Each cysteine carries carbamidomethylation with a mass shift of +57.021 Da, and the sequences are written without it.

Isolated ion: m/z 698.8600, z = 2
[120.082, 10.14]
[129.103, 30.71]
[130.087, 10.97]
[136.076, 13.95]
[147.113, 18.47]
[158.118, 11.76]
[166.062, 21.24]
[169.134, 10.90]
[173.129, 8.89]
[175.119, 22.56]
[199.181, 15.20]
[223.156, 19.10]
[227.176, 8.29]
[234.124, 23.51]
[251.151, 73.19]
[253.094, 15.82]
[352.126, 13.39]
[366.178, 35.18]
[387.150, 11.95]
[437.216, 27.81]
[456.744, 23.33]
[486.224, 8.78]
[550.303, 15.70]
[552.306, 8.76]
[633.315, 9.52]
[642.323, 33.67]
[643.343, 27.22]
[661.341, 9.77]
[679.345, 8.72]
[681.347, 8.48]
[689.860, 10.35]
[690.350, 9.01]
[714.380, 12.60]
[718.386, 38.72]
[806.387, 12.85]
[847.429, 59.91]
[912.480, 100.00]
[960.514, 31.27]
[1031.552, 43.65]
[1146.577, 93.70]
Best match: LHN(deam)AIEGGTQLSR [99%]
Calculated monoisotopic mass: 1395.7106 Da | Organism: Homo sapiens | Precursor neutral mass: 1395.705 Da | Residues whose order the peaks leave open: G7-S12
Fragment matches: 175.12 y1 | 223.16 a2 | 251.15 b2 | 253.09 internal-HN(deam) | 366.18 b3 | 437.22 b4 | 550.30 b5 | 633.32 y12-H2O++ | 642.32 y12++ | 679.35 b6 | 689.86 precursor-H2O++ | 690.35 precursor-NH3++ | 718.39 y7 | 847.43 y8 | 960.51 y9 | 1031.55 y10 | 1146.58 y11

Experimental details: Species: Homo sapiens. Recorded for this sample: run type: fraction series; strain: HEK293; material: cells; dose: 250 µg peptide; fraction: 04. The protease used was trypsin. Fragmentation technique: HCD.